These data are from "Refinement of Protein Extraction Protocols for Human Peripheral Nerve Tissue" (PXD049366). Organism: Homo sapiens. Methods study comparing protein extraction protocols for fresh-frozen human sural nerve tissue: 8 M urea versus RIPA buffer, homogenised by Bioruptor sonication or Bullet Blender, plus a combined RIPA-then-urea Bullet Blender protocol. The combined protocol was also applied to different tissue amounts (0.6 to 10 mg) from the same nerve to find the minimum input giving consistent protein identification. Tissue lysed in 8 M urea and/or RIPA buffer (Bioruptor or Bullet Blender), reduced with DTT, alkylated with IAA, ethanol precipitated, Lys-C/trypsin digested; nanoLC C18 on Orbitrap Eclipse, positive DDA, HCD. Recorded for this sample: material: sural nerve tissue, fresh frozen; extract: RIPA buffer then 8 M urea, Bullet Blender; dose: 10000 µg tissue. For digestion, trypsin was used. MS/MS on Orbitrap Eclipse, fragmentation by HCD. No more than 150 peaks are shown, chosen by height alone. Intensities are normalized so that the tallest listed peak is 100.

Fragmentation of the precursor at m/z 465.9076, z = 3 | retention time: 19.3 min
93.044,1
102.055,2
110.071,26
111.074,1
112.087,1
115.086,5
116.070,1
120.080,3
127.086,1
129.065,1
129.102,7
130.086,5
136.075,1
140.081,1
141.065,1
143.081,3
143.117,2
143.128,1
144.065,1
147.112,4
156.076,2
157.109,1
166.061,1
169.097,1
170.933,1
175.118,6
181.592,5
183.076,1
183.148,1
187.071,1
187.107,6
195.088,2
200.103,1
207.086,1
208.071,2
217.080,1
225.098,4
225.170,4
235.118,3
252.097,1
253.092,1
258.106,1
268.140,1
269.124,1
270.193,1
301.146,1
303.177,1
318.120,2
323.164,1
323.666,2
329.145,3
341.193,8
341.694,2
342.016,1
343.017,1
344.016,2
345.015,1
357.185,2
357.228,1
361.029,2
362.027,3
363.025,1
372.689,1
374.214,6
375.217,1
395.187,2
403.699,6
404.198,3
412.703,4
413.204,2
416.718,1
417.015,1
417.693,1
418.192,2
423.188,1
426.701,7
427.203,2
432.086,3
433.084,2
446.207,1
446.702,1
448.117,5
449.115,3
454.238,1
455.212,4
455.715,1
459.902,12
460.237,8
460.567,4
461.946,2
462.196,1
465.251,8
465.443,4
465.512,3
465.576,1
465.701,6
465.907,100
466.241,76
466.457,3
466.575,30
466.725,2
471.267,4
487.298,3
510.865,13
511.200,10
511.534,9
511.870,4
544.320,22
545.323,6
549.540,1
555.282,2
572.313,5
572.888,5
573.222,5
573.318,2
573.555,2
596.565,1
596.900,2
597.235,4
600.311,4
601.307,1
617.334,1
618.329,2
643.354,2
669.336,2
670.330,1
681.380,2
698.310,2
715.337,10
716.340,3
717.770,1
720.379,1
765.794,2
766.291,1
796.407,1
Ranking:
1) RLSNEN[Deamidated]HGIAQR [secure, 99%]
PTMs: deamidation on N6
Molecular formula: C56H94N22O20
Calculated monoisotopic mass: 1394.7015 Da
Matched intensity: 62%
Measured neutral mass: 1394.701 Da
Peak annotations:
mz,ion
102.055,imm(E)
110.071,imm(H)
111.074,imm(H) iso1
112.087,imm(R-NH3)
127.086,b2-NH3++
157.109,y1-H2O
175.118,y1
195.088,internal-HG
200.103,internal-AQ
225.098,internal-N[Deamidated]H-CO
253.092,internal-N[Deamidated]H
270.193,b2
303.177,y2
341.193,y6++
341.694,y6++ iso1
357.185,y3-NH3
357.228,b3
374.214,y3
375.217,y3 iso1
417.693,b7-H2O++
418.192,b7-NH3++
426.701,b7++
427.203,b7++ iso1
446.207,b8-H2O++
446.702,b8-NH3++
454.238,b4-NH3
455.212,b8++
455.715,b8++ iso1
459.902,precursor-H2O+++
460.237,precursor-H2O+++ iso1
460.567,precursor-H2O+++ iso2
465.907,precursor+++
466.241,precursor+++ iso1
466.575,precursor+++ iso2
471.267,b4
487.298,y4
544.320,y5
545.323,y5 iso1
572.313,a5
573.318,a5 iso1
600.311,b5
681.380,y6
698.310,b6-NH3
715.337,b6
716.340,b6 iso1
796.407,y7